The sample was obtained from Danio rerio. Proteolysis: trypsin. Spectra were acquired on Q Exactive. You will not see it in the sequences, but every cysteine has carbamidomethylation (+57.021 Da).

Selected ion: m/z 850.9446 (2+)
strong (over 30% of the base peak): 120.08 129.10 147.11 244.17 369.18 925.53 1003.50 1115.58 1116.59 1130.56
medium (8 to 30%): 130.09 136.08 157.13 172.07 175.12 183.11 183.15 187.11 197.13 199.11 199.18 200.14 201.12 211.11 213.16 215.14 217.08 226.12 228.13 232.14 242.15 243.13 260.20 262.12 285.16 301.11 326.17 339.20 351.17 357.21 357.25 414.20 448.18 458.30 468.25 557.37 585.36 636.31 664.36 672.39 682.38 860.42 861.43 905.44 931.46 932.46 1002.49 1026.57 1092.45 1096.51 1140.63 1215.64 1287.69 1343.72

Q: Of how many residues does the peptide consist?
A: The peptide has 16 residues.

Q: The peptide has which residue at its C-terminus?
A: Lysine [K].

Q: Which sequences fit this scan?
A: INGEFNTPGVDVTLPK (confident, 99%)

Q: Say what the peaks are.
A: 147.11 (y1 +K), 244.17 (y2 +P), 357.25 (y3 +L), 458.30 (y4 +T), 557.37 (y5 +V), 672.39 (y6 +D), 925.53 (y9 +PGV), 1026.57 (y10 +T), 1140.63 (y11 +N), 1287.69 (y12 +F), 228.13 (b2 +IN), 285.16 (b3 +G), 414.20 (b4 +E), 129.10 (y1-H2O), 130.09 (y1-NH3), 211.11 (b2-NH3), 200.14 (a2), 301.11 (internal NGE), 369.18 (internal PGVD), 448.18 (internal NGEF), 468.25 (internal PGVDV), 120.08 (imm F)
Apparently also in the isolation window: ELLQVIAAGNVQEASR (2+, m/z 849.46): 175.12 (y1), 243.13 (b2), 860.42 (y8), 931.46 (y9), 1002.49 (y10), 1115.58 (y11)